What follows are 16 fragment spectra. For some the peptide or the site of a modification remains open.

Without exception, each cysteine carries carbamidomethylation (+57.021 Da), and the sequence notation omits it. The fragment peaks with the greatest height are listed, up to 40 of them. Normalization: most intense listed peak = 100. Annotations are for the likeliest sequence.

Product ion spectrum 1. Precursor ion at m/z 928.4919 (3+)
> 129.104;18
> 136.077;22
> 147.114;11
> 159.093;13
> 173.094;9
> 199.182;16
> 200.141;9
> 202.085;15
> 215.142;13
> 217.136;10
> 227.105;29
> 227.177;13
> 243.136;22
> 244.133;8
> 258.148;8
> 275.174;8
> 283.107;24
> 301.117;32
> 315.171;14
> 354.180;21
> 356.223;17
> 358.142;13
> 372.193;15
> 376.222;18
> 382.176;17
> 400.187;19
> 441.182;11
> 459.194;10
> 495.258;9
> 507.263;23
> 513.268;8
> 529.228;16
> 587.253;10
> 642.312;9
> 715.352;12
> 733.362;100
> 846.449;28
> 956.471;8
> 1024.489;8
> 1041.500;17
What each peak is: none
Sequences that fit: none found

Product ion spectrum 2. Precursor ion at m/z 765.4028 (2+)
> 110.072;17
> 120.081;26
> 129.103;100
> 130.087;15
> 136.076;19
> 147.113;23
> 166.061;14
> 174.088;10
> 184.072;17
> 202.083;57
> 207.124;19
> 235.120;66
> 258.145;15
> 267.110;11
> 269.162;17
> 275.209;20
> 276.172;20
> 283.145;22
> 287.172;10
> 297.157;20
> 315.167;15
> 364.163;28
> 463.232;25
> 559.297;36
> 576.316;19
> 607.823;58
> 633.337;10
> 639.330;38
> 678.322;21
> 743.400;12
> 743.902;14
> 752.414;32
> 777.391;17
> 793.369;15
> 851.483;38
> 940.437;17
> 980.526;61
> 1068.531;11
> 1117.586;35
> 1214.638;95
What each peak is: 147.11 = y1 +K | 275.21 = y2 +K | 639.33 = y5 +GCF | 752.41 = y6 +I | 851.48 = y7 +V | 980.53 = y8 +E | 1117.59 = y9 +H | 559.30 = y9++ | 1214.64 = y10 +P | 607.82 = y10++ | 129.10 = y1-H2O | 130.09 = y1-NH3 | 207.12 = int(PH-CO) | 235.12 = int(PH) | 267.11 = int(HE) | 276.17 = int(FK) | 364.16 = int(PHE) | 463.23 = int(PHEV) | 576.32 = int(PHEVI) | 633.34 = int(PHEVIG) | 110.07 = Imm-H | 120.08 = Imm-F
Sequences that fit:
1. (ac)-GTLPHEVIGCFKK with an M+2 precursor (probable, 90%)
Modified residues: acetylation on the N-terminus
Order not fixed by the main ion series: G1-L3, G9-F11

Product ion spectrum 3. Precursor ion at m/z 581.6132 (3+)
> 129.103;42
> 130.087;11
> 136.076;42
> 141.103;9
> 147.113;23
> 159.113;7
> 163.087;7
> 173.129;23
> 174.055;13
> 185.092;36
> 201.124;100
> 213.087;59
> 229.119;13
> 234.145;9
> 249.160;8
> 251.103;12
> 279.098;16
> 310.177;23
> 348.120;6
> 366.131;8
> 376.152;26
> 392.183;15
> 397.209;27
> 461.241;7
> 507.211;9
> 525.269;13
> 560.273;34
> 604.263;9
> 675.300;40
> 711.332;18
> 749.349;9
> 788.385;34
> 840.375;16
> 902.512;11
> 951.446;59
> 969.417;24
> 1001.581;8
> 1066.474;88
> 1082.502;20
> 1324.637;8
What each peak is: none
Sequences that fit: unknown

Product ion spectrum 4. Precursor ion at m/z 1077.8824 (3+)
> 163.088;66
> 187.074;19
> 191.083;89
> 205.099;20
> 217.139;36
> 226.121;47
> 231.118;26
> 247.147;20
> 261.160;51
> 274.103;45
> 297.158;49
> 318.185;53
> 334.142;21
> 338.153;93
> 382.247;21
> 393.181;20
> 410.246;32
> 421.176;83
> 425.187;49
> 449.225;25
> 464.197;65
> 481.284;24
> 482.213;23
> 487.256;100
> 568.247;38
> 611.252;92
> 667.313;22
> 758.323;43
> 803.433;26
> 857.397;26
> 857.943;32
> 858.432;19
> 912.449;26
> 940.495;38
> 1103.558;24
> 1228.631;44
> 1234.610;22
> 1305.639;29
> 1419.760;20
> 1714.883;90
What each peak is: none
Sequences that fit: no peptide assigned

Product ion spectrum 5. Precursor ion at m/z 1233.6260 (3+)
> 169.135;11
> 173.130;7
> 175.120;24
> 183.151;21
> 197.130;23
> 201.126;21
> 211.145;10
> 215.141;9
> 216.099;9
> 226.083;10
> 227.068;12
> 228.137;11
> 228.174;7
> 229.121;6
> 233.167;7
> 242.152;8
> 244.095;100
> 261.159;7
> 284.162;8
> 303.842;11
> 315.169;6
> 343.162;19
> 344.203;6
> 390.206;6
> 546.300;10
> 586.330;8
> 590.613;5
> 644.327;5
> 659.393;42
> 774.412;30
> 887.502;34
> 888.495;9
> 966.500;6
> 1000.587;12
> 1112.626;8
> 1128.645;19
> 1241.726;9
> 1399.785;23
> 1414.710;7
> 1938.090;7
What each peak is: none
Sequences that fit: no peptide assigned

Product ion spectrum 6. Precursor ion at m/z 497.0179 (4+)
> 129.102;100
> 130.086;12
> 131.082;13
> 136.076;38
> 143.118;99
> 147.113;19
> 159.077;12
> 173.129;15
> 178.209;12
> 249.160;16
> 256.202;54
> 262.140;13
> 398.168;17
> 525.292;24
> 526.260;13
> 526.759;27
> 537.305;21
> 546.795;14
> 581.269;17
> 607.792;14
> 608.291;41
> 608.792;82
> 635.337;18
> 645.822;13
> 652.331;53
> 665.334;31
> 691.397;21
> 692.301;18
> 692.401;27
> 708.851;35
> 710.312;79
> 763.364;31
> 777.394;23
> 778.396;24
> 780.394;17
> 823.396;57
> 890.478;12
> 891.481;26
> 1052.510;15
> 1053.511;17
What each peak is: none
Sequences that fit: none found

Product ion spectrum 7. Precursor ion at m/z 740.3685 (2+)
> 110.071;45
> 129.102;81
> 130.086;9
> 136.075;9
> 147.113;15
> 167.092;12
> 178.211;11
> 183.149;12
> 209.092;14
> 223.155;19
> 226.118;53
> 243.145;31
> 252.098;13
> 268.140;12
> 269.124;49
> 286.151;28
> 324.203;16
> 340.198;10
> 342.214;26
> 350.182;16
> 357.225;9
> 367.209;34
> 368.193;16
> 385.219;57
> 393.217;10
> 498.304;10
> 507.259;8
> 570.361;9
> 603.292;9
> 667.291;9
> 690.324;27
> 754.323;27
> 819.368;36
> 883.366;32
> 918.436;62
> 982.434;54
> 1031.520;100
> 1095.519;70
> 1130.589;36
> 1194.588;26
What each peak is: 147.11 = y1 +K | 393.22 = y3 +M(ox)V | 507.26 = y4 +N | 667.29 = y5 +C | 754.32 = y6 +S | 883.37 = y7 +E | 982.43 = y8 +V | 1095.52 = y9 +I | 1194.59 = y10 +V | 129.10 = y1-H2O | 130.09 = y1-NH3 | 603.29 = y5-CH4SO | 690.32 = y6-CH4SO | 819.37 = y7-CH4SO | 918.44 = y8-CH4SO | 1031.52 = y9-CH4SO | 1130.59 = y10-CH4SO
Sequences that fit:
1. (ac)-N(deam)KVIVESCNM(ox)VK (probable, 90%)
Modified residues: acetylation on the N-terminus, deamidation on N1 and oxidation on M10
Order not fixed by the main ion series: N1-K2, M10-V11

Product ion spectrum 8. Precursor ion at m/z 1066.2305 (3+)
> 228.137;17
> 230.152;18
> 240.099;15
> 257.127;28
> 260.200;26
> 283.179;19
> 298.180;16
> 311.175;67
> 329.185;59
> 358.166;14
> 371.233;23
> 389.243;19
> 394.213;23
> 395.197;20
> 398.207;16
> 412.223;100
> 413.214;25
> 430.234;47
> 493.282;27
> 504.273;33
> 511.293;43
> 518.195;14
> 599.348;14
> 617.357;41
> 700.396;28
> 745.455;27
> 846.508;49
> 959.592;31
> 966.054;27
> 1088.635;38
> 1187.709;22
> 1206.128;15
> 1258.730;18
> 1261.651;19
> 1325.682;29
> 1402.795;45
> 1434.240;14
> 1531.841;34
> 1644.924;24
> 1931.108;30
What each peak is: 260.20 = y2 +IK | 389.24 = y3 +E | 504.27 = y4 +D | 617.36 = y5 +L | 745.46 = y6 +K | 846.51 = y7 +T | 959.59 = y8 +I | 1088.64 = y9 +E | 1187.71 = y10 +V | 1258.73 = y11 +A | 1402.80 = y13 +GS | 1531.84 = y14 +E | 1644.92 = y15 +L | 1931.11 = y18 +GTK | 966.05 = y18++ | 1206.13 = y22++ | 1434.24 = y26++ | 329.19 = b3 +NTI | 430.23 = b4 +T | 371.23 = y3-H2O | 599.35 = y5-H2O | 1261.65 = y23-NH3++ | 1325.68 = y24-NH3++ | 311.18 = b3-H2O | 412.22 = b4-H2O | 413.21 = b4-NH3 | 511.29 = b5-H2O | 228.14 = int(VQ) | 230.15 = int(TK) | 257.13 = int(QQ) | 358.17 = int(LDE)
Sequences that fit:
1. NTITVQQYDSN(deam)GTKLEGSAVEITKLDEIK with an M+1 precursor (probable, 95%)
Modified residues: deamidation on N11
Order not fixed by the main ion series: N1-I3, V5-Q7, Y8-N11, G12-K14, G17-S18, I28-K29

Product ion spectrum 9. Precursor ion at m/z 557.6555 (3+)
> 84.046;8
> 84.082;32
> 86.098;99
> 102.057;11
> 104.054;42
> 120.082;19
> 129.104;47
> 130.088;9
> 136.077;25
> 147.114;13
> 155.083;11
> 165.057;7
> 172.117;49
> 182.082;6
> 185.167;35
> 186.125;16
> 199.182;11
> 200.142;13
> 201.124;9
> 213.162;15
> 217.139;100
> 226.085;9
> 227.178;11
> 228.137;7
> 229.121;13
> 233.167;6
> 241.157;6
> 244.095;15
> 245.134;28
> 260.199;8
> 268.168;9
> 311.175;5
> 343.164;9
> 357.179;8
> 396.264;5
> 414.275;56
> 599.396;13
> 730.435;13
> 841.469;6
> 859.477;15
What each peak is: none
Sequences that fit: not identified

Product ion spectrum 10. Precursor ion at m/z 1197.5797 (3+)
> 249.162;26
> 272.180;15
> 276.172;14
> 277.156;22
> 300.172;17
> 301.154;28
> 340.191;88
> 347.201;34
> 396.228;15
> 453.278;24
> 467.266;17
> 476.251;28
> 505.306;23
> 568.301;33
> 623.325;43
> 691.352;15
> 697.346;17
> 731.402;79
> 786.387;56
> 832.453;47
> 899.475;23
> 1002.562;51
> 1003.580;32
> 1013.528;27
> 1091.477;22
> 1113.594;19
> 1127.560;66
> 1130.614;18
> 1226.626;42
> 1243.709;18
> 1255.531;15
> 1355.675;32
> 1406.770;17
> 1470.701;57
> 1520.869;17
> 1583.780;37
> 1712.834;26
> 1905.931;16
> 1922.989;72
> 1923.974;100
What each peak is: none
Sequences that fit: unknown

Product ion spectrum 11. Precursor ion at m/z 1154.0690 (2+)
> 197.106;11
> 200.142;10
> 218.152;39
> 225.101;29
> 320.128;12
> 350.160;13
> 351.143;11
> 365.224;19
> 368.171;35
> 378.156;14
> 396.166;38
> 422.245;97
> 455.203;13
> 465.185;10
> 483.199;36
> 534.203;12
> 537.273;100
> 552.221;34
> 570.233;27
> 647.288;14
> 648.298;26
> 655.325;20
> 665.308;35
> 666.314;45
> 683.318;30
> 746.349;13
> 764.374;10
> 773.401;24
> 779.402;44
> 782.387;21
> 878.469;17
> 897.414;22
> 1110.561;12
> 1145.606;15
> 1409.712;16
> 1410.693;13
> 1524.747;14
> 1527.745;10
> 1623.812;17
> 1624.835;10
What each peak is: 218.15 = y2 +AK | 365.22 = y3 +F | 422.25 = y4 +G | 537.27 = y5 +N(deam) | 666.31 = y6 +E | 779.40 = y7 +L | 878.47 = y8 +V | 1110.56 = y10 +TM | 1409.71 = y13 +GLE | 1524.75 = y14 +D | 1623.81 = y15 +V | 396.17 = b4 | 483.20 = b5 +S | 570.23 = b6 +S | 683.32 = b7 +I | 782.39 = b8 +V | 897.41 = b9 +D | 764.37 = b15++ | 200.14 = y2-H2O | 378.16 = b4-H2O | 465.19 = b5-H2O | 552.22 = b6-H2O | 665.31 = b7-H2O | 368.17 = a4 | 455.20 = a5 | 655.33 = a7 | 197.11 = int(SH-CO) | 225.10 = int(SH) | 320.13 = int(N(deam)GF) | 1410.69 = y13 M+1 | 1624.84 = y15 M+1
Sequences that fit:
1. GNSHSSIVDGLETMVLEN(deam)GFAK with an M+1 precursor (secure, 99%)
Modified residues: deamidation on N18
Order not fixed by the main ion series: G1-H4, G10-E12, T13-M14, A21-K22

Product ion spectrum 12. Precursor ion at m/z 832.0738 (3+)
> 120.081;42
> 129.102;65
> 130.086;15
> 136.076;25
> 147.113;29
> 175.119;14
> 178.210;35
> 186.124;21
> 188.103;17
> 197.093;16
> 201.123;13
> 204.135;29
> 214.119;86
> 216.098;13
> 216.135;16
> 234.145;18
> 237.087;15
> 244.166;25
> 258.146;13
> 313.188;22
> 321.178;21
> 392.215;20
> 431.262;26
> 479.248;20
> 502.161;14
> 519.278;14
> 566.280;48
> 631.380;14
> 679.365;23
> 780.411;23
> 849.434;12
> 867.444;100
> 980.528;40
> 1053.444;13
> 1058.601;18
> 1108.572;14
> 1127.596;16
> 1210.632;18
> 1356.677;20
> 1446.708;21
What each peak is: 147.11 = y1 +K | 234.15 = y2 +S | 321.18 = y3 +S | 392.22 = y4 +A | 479.25 = y5 +S | 566.28 = y6 +S | 679.37 = y7 +L | 780.41 = y8 +T | 867.44 = y9 +S | 980.53 = y10 +I | 1127.60 = y11 +F | 1356.68 = y13 +ND | 214.12 = b2 +VN | 313.19 = b3 +V | 129.10 = y1-H2O | 130.09 = y1-NH3 | 216.14 = y2-H2O | 849.43 = y9-H2O | 197.09 = b2-NH3 | 186.12 = a2 | 201.12 = int(IS) | 120.08 = Imm-F
Sequences that fit:
1. VNVM(ox)GQFESKNDFISTLSSASSK with an M+2 precursor (secure, 99%)
Modified residues: oxidation on M4
Order not fixed by the main ion series: V1-N2, M4-K10, N11-D12

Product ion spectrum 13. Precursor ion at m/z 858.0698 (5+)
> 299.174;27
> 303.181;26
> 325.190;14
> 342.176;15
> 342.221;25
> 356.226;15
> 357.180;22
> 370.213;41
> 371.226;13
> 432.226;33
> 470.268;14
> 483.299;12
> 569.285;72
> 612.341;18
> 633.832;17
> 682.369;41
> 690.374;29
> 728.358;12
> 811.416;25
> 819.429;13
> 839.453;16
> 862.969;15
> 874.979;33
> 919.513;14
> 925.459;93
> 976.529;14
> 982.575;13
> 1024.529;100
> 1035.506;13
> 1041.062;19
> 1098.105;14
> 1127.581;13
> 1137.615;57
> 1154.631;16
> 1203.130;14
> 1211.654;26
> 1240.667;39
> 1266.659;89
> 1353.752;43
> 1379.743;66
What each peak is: none
Sequences that fit: no reliable match

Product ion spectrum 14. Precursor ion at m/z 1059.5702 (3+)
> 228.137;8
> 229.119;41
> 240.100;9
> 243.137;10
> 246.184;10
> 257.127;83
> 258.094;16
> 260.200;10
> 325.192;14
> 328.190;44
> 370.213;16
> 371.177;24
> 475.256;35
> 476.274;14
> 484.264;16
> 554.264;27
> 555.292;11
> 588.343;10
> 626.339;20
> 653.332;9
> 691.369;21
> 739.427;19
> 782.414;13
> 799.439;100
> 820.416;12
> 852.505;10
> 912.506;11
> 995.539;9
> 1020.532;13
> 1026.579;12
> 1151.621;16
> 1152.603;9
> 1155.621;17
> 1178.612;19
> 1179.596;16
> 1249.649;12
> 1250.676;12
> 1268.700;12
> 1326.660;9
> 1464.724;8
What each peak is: none
Sequences that fit: unassigned

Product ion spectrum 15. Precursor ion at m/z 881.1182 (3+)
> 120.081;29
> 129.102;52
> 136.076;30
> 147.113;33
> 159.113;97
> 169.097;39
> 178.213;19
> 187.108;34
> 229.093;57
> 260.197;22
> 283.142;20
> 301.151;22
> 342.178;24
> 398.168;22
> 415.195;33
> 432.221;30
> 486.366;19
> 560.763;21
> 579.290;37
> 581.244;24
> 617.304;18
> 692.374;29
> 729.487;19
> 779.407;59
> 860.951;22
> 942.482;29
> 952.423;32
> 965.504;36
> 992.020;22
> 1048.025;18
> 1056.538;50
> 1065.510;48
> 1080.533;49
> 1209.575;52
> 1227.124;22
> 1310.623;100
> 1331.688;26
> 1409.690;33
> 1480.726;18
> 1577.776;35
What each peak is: none
Sequences that fit: not identified

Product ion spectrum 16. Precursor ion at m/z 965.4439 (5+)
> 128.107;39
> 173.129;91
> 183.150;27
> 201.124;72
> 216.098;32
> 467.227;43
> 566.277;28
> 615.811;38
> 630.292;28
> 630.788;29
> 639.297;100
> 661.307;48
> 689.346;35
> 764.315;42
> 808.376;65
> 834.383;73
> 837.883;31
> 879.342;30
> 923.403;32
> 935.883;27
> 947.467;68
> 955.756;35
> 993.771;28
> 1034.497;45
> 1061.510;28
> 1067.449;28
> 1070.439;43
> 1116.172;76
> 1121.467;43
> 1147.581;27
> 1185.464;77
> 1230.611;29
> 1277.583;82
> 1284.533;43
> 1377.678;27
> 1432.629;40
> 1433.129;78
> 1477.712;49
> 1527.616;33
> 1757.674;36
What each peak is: none
Sequences that fit: no reliable match

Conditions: Organism of origin: Borreliella burgdorferi.